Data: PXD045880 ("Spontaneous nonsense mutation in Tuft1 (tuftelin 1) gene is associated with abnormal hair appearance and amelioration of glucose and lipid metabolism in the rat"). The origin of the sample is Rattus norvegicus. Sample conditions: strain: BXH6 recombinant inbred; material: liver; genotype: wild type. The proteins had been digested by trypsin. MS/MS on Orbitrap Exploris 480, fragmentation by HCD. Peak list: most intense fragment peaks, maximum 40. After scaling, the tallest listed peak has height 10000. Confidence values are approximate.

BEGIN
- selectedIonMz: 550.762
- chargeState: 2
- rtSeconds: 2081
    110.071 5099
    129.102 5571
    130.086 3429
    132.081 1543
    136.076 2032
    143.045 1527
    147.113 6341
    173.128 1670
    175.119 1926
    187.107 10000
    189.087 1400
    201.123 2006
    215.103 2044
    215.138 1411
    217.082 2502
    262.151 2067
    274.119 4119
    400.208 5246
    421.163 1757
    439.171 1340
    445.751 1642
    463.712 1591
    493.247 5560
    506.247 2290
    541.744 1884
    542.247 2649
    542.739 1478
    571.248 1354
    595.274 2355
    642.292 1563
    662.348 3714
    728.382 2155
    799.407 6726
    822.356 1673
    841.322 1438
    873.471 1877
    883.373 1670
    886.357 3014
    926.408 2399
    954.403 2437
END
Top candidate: DWHRPC(mmts)LK
ID confidence: very high, 99%
Chemical formula: C48H73N15O11S2
Calculated mass: 1099.5055 Da
Bond coverage: 6 of 7
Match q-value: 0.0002
Stretches of unproven order: P5-C6
Assignments:
147.113 y1
506.247 y4
662.348 y5
799.407 y6
400.208 y6++
493.247 y7++
439.171 b3
595.274 b4
841.322 b6
421.163 b6++
954.403 b7
129.102 y1-H2O
130.086 y1-NH3
274.119 a2
926.408 a7
542.247 precursor-NH3++
110.071 Imm-H